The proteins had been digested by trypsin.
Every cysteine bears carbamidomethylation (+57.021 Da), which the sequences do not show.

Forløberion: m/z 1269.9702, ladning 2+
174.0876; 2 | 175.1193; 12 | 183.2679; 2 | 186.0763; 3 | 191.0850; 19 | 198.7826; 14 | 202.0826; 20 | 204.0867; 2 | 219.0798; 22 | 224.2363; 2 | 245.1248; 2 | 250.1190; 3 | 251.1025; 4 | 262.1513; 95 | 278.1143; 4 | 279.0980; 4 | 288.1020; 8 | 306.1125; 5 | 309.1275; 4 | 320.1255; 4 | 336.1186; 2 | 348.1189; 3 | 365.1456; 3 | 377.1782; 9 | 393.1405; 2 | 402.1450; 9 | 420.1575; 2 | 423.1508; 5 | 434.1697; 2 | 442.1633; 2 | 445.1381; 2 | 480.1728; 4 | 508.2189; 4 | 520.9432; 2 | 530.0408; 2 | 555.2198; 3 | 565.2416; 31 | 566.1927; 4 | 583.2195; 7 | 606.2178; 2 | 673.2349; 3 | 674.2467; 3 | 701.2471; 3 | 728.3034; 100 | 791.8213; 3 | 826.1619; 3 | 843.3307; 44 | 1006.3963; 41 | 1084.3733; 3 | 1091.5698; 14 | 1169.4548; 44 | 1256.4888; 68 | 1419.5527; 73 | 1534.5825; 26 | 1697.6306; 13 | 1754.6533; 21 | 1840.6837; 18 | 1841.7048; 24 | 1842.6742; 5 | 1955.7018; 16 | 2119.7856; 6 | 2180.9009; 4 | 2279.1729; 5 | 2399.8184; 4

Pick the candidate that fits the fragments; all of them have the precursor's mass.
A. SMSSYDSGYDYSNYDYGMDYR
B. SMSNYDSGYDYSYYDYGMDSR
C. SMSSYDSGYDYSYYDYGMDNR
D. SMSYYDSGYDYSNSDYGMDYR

Option B: SMSNYDSGYDYSYYDYGMDSR. Matched b and y ions stand at 5 for A, 20 for B, 4 for C and 5 for D.

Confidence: 99%
Fragment annotation: [(174.09, "int(SN-CO)"), (175.12, "y1"), (191.09, "a2"), (202.08, "int(SN)"), (219.08, "b2"), (245.12, "y2-NH3"), (251.10, "int(YS)"), (262.15, "y2"), (278.11, "a3"), (279.10, "int(YD)"), (288.10, "b3-H2O"), (306.11, "b3"), (336.12, "int(GYD)"), (365.15, "int(SNY)"), (377.18, "y3"), (393.14, "int(NYD)"), (402.15, "b4-H2O"), (420.16, "b4"), (423.15, "int(YDSG)"), (442.16, "int(YDY)"), (480.17, "int(SNYD)"), (508.22, "y4"), (555.22, "a5"), (565.24, "y5"), (566.19, "b5-NH3"), (583.22, "b5"), (728.30, "y6"), (843.33, "y7"), (1006.40, "y8"), (1169.45, "y9"), (1256.49, "y10"), (1419.55, "y11"), (1534.58, "y12"), (1697.63, "y13"), (1754.65, "y14"), (1841.70, "y15"), (2119.79, "y17")]